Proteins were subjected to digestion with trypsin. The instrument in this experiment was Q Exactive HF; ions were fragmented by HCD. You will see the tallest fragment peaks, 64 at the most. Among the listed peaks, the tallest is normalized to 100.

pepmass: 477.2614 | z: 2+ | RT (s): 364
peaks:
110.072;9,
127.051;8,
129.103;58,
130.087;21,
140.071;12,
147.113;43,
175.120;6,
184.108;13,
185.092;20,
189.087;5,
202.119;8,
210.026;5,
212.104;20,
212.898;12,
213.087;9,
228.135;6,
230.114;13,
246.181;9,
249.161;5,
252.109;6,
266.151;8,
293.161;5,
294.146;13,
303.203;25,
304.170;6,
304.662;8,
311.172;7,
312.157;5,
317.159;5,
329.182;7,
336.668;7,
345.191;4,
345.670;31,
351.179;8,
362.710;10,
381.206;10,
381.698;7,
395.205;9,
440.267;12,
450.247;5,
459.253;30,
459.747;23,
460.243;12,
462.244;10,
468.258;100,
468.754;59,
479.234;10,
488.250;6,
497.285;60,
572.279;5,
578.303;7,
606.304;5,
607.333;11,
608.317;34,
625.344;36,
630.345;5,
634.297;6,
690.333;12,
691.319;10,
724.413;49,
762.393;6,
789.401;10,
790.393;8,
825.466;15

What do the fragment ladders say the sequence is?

The precursor at m/z 477.2614, charge 2+, has a neutral mass of 952.508 Da.

Here is the y series, read from the C-terminus and starting from water plus a proton (19.018):
y1 147.113: +128.095 = K
y2 246.181: +99.068 = V
y3 303.203: +57.022 = G
y4 440.267: +137.064 = H
y5 497.285: +57.018 = G
y6 625.344: +128.059 = Q
y7 724.413: +99.069 = V
y8 825.466: +101.053 = T
Taking the last y ion from MH+ leaves 128.05 = Q

Stepping through the b ions from the N-terminus, beginning from a proton (1.007):
b2 230.114: +229.107 = a gap that may be Q + T (this step gives no order)
b3 329.182: +99.068 = V

The assignment is QTVQGHGVK, and calculation gives its mass as 952.509 Da.

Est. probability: 99%
Labelled peaks: 110.072 = immonium H; 129.103 = y1-H2O+; 130.087 = y1-NH3+; 147.113 = y1+; 202.119 = a2+; 212.104 = b2-H2O+; 213.087 = b2-NH3+; 228.135 = VQ internal; 230.114 = b2+; 246.181 = y2+; 252.109 = GHG internal; 303.203 = y3+; 304.662 = y6-NH3++; 311.172 = b3-H2O+; 312.157 = b3-NH3+; 317.159 = b6-H2O++; 329.182 = b3+; 345.670 = b7-H2O++; 351.179 = GHGV internal; 362.710 = y7++; 395.205 = b8-H2O++; 440.267 = y4+; 468.258 = prec-H2O++; 468.754 = prec-NH3++; 497.285 = y5+; 608.317 = y6-NH3+; 625.344 = y6+; 634.297 = b6-NH3+; 690.333 = b7-H2O+; 691.319 = b7-NH3+; 724.413 = y7+; 789.401 = b8-H2O+; 790.393 = b8-NH3+; 825.466 = y8+